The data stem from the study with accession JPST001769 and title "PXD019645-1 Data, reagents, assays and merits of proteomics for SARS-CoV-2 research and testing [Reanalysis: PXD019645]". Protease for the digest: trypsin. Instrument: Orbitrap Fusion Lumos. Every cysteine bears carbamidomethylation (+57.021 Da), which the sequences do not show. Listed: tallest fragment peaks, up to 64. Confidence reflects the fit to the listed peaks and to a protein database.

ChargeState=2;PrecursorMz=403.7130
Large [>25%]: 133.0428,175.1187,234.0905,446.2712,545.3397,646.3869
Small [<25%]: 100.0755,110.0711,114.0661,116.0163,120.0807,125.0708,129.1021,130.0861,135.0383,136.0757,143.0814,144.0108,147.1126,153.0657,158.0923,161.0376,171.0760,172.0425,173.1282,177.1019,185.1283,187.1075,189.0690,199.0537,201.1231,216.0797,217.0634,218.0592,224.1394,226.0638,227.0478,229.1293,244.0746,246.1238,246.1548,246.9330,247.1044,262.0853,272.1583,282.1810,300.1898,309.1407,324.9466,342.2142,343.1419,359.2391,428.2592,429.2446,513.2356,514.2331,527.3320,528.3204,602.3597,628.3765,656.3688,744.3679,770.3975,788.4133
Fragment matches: 175.1187 (y1 +R), 246.1548 (y2 +A), 359.2391 (y3 +L), 446.2712 (y4 +S), 545.3397 (y5 +V), 646.3869 (y6 +T), 262.0853 (b2 +CT), 158.0923 (y1-17), 229.1293 (y2-17), 342.2142 (y3-17), 428.2592 (y4-18), 429.2446 (y4-17), 527.3320 (y5-18), 628.3765 (y6-18), 244.0746 (b2-18), 343.1419 (b3-18), 133.0428 (a1), 234.0905 (a2), 173.1282 (TV-28 internal), 185.1283 (LA internal), 187.1075 (VS internal), 201.1231 (TV internal), 272.1583 (SLA internal), 282.1810 (VSL-18 internal), 300.1898 (VSL internal)
Call: CTVSLAR
Reliability: 99%
Mods: only the fixed ones
Precursor error: -0.2 ppm
Matched intensity: 71%
Cleavages seen: 6 of 6
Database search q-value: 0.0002
Residues whose order the peaks leave open: none